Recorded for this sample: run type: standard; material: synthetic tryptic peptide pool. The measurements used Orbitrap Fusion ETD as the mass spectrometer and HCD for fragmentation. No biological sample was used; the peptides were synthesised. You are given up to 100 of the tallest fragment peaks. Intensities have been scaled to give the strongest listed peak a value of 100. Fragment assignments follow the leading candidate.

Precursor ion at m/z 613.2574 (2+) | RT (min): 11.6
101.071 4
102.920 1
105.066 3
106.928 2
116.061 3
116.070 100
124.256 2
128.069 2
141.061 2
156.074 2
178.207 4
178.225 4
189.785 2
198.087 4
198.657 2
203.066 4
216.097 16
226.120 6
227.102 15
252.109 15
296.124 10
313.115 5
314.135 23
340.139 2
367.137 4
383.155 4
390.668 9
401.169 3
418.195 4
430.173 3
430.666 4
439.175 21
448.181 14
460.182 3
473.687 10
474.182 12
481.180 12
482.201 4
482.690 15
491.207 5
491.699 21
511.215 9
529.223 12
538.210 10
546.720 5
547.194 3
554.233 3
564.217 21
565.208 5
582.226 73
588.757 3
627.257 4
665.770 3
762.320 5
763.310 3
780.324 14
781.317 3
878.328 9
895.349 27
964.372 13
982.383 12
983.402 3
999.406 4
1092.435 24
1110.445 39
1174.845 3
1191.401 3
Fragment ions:
| m/z | ion |
|---|---|
| 116.070 | y1 +P |
| 252.109 | b2 +NH |
| 367.137 | b3 +D |
| 481.180 | b4 +N |
| 582.226 | b5 +T |
| 340.139 | b6^2 +P |
| 780.324 | b7 +T |
| 390.668 | b7^2 |
| 895.349 | b8 +D |
| 448.181 | b8^2 |
| 982.383 | b9 +S |
| 491.699 | b9^2 |
| 1110.445 | b10 +Q |
| 226.120 | y2-18 |
| 227.102 | y2-17 |
| 314.135 | y3-17 |
| 529.223 | y5-18 |
| 627.257 | y6-17 |
| 564.217 | b5-18 |
| 565.208 | b5-17 |
| 762.320 | b7-18 |
| 763.310 | b7-17 |
| 878.328 | b8-17 |
| 439.175 | b8-18^2 |
| 964.372 | b9-18 |
| 482.690 | b9-18^2 |
| 1092.435 | b10-18 |
| 546.720 | b10-18^2 |
| 554.233 | a5 |
| 198.087 | int(NT-18) |
| 203.066 | int(DS) |
| 216.097 | int(NT) |
| 401.169 | int(PTDS) |
| 101.071 | immonium Q |
Leading candidate: NHDNTPTDSQP
Estimated confidence: 99%
Also possible: -
Molecular formula: C48H72N16O22 | Monoisotopic mass: 1224.5007 Da | Mass error: -0.4 ppm | Bonds covered: 9 of 10 | Order taken from the database: N1-H2